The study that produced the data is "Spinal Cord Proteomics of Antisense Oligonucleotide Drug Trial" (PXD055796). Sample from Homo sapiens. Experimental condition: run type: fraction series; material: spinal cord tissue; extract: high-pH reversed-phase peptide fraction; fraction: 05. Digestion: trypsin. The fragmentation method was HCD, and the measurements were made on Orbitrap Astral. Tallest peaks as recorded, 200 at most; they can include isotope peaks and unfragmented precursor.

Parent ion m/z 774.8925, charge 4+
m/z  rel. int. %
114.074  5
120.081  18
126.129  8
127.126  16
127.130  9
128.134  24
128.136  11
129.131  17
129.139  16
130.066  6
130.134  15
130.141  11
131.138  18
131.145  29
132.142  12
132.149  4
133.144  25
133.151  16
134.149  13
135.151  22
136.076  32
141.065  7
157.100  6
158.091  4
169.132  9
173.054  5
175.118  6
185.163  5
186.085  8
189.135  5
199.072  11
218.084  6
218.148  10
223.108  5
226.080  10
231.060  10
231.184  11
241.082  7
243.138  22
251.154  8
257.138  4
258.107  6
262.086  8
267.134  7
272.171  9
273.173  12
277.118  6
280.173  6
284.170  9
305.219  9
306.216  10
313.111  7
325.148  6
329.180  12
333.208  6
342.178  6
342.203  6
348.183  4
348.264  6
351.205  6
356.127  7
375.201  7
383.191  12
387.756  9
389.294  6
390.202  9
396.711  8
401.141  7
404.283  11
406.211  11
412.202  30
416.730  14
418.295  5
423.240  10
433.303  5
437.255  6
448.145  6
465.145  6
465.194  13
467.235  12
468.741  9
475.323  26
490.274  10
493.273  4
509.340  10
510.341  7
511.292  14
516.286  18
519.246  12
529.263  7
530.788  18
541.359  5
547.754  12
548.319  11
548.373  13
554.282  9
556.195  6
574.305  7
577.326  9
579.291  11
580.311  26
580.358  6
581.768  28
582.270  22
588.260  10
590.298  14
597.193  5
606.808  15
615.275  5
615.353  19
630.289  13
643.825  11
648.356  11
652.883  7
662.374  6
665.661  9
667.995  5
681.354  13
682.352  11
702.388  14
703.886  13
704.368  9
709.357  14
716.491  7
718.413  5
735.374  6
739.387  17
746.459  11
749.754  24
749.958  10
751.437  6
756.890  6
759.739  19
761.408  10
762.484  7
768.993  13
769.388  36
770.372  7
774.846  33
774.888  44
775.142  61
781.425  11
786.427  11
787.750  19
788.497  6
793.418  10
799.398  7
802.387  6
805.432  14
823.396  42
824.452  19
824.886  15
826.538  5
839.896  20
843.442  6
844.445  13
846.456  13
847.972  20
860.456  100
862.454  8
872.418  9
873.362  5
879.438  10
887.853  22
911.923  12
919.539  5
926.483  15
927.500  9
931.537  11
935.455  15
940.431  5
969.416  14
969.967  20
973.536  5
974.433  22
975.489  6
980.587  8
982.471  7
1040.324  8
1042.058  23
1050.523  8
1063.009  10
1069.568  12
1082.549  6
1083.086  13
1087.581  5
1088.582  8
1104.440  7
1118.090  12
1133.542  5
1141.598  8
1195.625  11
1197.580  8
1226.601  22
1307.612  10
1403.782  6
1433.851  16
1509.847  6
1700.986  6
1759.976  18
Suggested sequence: [TMTpro]-MGSENLNEQLEEFLANIGTSVQNVR
Confidence: probable, 90%
Other possibilities: none found
Precursor mass error: -3.5 ppm
Matched intensity: 25%
Cleavages seen: 13 of 24
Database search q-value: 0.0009
Precursor neutral mass: 3095.541 Da
Peaks accounted for: 120.081 imm. F, 126.129 tag reporter, 127.126 tag reporter, 127.130 tag reporter, 128.134 tag reporter, 128.136 tag reporter, 129.131 tag reporter, 129.139 tag reporter, 130.134 tag reporter, 130.141 tag reporter, 131.138 tag reporter, 131.145 tag reporter, 132.142 tag reporter, 132.149 tag reporter, 133.144 tag reporter, 133.151 tag reporter, 134.149 tag reporter, 135.151 tag reporter, 158.091 y1-NH3, 175.118 y1, 493.273 b2, 516.286 y4, 580.311 b3, 615.353 y5, 681.354 a4, 682.352 a4 M+1, 702.388 y6, 709.357 b4, 823.396 b5, 843.442 y8-NH3, 860.456 y8, 973.536 y9, 1050.523 b7, 1069.568 y10-H2O, 1087.581 y10, 1141.598 y11-NH3, 1307.612 b9